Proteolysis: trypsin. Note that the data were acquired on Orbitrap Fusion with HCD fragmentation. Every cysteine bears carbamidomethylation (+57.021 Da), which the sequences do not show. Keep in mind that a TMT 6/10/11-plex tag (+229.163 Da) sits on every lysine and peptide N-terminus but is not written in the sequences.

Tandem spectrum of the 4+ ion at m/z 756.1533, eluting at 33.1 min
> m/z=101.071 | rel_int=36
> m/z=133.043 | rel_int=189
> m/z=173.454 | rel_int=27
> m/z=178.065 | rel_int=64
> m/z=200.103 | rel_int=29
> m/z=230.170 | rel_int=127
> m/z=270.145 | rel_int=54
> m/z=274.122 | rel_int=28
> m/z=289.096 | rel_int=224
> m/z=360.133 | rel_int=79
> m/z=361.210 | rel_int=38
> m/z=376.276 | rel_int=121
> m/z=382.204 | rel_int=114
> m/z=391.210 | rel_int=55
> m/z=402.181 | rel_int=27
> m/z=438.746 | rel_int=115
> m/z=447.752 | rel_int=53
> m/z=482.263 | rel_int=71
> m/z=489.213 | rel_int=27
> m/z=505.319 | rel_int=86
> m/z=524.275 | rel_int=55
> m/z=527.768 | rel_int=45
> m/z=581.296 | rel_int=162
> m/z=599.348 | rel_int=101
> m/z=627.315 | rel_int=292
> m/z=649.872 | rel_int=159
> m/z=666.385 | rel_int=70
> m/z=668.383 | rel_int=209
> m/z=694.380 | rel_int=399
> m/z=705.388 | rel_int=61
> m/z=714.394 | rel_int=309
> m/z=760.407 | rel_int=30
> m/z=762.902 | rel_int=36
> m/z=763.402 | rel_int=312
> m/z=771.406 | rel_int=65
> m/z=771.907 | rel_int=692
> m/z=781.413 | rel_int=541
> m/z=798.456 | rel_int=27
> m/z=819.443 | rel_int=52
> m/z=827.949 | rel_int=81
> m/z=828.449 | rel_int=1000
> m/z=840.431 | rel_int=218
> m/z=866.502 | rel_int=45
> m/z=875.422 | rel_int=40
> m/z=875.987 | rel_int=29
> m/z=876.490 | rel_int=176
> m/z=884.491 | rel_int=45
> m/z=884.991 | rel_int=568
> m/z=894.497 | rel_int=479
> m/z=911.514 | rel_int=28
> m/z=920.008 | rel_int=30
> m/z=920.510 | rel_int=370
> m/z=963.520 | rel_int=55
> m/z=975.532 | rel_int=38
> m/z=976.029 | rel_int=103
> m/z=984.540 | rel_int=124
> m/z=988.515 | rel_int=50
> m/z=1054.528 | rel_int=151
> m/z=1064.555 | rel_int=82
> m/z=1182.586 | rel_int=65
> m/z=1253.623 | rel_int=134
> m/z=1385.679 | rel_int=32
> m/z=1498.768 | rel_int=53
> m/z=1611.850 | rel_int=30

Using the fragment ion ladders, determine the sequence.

For precursor m/z 756.1533 and charge 4+: neutral mass 3020.584 Da.

For the y series, read from the C-terminus and start from water plus a proton (19.018):
y1 376.276: +357.258 = K(+229.16)
y2 505.319: +129.043 = E
y3 668.383: +163.064 = Y
y5 840.431: +172.048 = possibly D + G
Remainder from the last y ion to MH+: 2181.16 = an open gap

b series read N-terminus first; origin at a proton (1.007):
b1 361.210: +360.203 = M with the terminal +229.16
b2 524.275: +163.065 = Y
b3 581.296: +57.021 = G
b4 694.380: +113.084 = L/I
b5 781.413: +87.033 = S
b6 894.497: +113.084 = L/I
b7 1054.528: +160.031 = C(+57.02)
b8 1182.586: +128.058 = Q
b9 1253.623: +71.037 = A

b 1253.623 plus y 840.431 differs from the neutral mass plus two protons by 928.54 = an open gap

From these steps alone: MYGLSLCQA[928.54 Da][172.048 Da]YEK. L = Leu or Ile.

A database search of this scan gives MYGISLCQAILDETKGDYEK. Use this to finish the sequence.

- ILDETK[TMT6plex]: calculated 928.543, observed 928.54
- GD: calculated 172.048, observed 172.048
The whole peptide comes to 3020.581 Da, against 3020.584 measured.

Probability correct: 99%
Ions assigned:
Q immonium 101.071
C(cam) immonium 133.043
int QA 200.103
intact tag 230.170
int LC 274.122
int CQ 289.096
int CQA 360.133
b1 361.210
y1 376.276
int LCQ 402.181
int SLCQ 489.213
y2 505.319
b2 524.275
b3 581.296
y6²⁺ 599.348
y7²⁺ 649.872
a4 666.385
y3 668.383
b4 694.380
y8-H2O²⁺ 705.388
y8²⁺ 714.394
y9-H2O²⁺ 762.902
b5-H2O 763.402
y9²⁺ 771.907
b5 781.413
y10-H2O²⁺ 819.443
y10²⁺ 828.449
y5 840.431
a6 866.502
y11-H2O²⁺ 875.987
b6-H2O 876.490
y11²⁺ 884.991
b6 894.497
y12²⁺ 920.510
y13-H2O²⁺ 975.532
y13-NH3²⁺ 976.029
y13²⁺ 984.540
b7 1054.528
y14²⁺ 1064.555
b8 1182.586
b9 1253.623